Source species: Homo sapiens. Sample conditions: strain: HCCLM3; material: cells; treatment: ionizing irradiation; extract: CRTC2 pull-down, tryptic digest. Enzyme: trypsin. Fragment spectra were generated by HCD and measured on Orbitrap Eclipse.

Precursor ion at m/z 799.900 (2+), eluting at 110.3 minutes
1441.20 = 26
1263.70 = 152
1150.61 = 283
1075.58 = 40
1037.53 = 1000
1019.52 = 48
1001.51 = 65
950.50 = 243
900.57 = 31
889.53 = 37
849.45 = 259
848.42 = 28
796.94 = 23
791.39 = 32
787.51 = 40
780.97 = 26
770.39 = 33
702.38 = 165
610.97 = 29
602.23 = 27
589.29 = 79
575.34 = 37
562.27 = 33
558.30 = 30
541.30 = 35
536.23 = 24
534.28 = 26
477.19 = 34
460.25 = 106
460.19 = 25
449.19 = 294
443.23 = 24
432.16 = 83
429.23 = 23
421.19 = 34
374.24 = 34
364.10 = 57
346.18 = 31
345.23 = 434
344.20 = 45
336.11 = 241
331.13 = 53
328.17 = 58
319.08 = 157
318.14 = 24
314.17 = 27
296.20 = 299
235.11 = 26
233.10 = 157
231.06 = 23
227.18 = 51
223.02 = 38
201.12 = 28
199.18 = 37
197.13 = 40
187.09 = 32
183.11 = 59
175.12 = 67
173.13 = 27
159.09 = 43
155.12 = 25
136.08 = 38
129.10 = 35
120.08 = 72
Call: LC[+119.0041]LISTFLEDGIR (likely)
Measured neutral mass: 1597.785 Da
Peak identities: y1 at 175.12, y3 at 345.23, y4 at 460.25, y5 at 589.29, y6 at 702.38, y7 at 849.45, y8 at 950.50, y9 at 1037.53, y10 at 1150.61, y11 at 1263.70, b2 at 336.11, b3 at 449.19, b4 at 562.27, y4-NH3 at 443.23, y9-H2O at 1019.52, a3 at 421.19, a4 at 534.28, parent-NH3 2+ at 791.39, internal-IS-CO at 173.13, internal-IS-H2O at 183.11, internal-LI-CO at 199.18, internal-IS at 201.12, internal-LI at 227.18, Imm-F at 120.08